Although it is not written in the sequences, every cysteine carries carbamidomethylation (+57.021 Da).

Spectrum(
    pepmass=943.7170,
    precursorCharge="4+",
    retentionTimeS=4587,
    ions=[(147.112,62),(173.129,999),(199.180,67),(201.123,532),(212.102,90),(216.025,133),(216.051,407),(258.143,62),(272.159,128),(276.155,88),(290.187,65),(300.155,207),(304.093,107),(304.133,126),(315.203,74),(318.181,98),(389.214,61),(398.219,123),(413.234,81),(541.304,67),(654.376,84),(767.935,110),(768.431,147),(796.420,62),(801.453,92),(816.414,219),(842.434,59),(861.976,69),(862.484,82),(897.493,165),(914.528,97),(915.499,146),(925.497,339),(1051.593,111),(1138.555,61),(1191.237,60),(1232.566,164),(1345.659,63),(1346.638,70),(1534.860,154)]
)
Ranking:
  TVASDGCSTPLREEGGCSLASTPATTLHLLQLSGQR with an M+1 precursor: low
Measured neutral mass: 3770.839 Da (M+1 peak)
Assigned peaks:
mz,ion
173.129,a2
201.123,b2
258.143,VAS internal
272.159,b3
767.935,y14(2+)
768.431,y14(2+) iso1
801.453,y7
861.976,y16(2+)
862.484,y16(2+) iso1
897.493,y17(2+)
914.528,y8
1051.593,y9
1534.860,y14

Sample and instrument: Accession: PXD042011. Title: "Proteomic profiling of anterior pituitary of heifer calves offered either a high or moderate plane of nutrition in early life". The sample originates from Bos taurus. Sample details: material: anterior pituitary; time: 21 weeks of age. The peptides come from proteins digested with trypsin. Instrument: Q Exactive HF; fragmentation: HCD.